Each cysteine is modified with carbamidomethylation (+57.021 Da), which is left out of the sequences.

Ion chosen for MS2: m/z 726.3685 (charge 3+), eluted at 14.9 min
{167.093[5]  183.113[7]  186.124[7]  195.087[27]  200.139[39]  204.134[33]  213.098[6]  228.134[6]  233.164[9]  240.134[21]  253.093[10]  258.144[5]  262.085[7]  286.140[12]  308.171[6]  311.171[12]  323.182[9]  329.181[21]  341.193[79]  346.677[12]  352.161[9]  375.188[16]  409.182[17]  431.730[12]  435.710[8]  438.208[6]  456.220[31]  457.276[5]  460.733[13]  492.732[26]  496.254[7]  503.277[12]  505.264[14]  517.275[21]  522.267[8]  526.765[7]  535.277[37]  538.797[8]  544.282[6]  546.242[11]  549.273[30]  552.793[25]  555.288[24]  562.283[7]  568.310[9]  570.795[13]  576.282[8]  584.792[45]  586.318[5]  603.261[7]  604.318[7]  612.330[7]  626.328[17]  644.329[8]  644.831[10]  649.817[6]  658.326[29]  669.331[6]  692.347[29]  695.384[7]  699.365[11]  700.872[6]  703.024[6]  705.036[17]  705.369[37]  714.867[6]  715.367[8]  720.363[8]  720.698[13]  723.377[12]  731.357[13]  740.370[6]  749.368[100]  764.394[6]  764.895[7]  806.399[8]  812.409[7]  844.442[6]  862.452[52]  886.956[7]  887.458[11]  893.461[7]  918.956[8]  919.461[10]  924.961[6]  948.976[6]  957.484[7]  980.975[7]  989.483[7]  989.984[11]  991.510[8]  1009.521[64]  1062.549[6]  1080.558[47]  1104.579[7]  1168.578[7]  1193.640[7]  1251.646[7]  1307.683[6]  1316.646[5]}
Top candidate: AKEKEHM(+15.99)NLAFIGHVDHGK (99%)
PTMs: oxidation on M7 | Molecular formula: C95H149N29O28S | Calculated mass: 2176.0848 Da | Share of listed intensity explained: 77% | Cleavages seen: 16 of 18 | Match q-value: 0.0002 | Protein: Elongation factor 1-alpha (tuf, O27132) | Organism: Methanothermobacter thermautotrophicus | Measured neutral mass: 2176.084 Da | Stretches of unproven order: A1-K2, G18-K19
Peak labels: 204.13 = y2, 341.19 = y3, 456.22 = y4, 555.29 = y5, 692.35 = y6, 346.68 = y6(2+), 749.37 = y7, 375.19 = y7(2+), 862.45 = y8, 431.73 = y8(2+), 1009.52 = y9, 505.26 = y9(2+), 1080.56 = y10, 1193.64 = y11, 1307.68 = y12, 924.96 = y16(2+), 989.48 = y17(2+), 200.14 = b2, 329.18 = b3, 457.28 = b4, 586.32 = b5, 723.38 = b6, 435.71 = b7(2+), 492.73 = b8(2+), 549.27 = b9(2+), 1168.58 = b10, 584.79 = b10(2+), 658.33 = b11(2+), 714.87 = b12(2+), 918.96 = b16(2+), 186.12 = y2-18, 323.18 = y3-18, 438.21 = y4-18, 731.36 = y7-18, 844.44 = y8-18, 991.51 = y9-18, 496.25 = y9-18(2+), 1062.55 = y10-18, 957.48 = y17-64(2+), 980.98 = y17-17(2+), 183.11 = b2-17, 311.17 = b3-18, 568.31 = b5-18, 705.37 = b6-18, 1104.58 = b10-64, 576.28 = b10-17(2+), 1251.65 = b11-64, 649.82 = b11-17(2+), 695.38 = a6, 705.04 = precursor-64(3+), 720.36 = precursor-18(3+), 720.70 = precursor-17(3+), 167.09 = int(GH-28), 195.09 = int(GH), 228.13 = int(NL), 240.13 = int(KE-18), 253.09 = int(DH), 258.14 = int(KE), 262.09 = int(M(+15.99)N), 308.17 = int(IGH), 352.16 = int(HVD), 409.18 = int(GHVD), 715.37 = b12(2+) M+1, 919.46 = b16(2+) M+1, 989.98 = y17(2+) M+1

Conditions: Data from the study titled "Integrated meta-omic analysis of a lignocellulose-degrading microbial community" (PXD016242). Digested with trypsin. How were the spectra acquired? On Q Exactive, using HCD.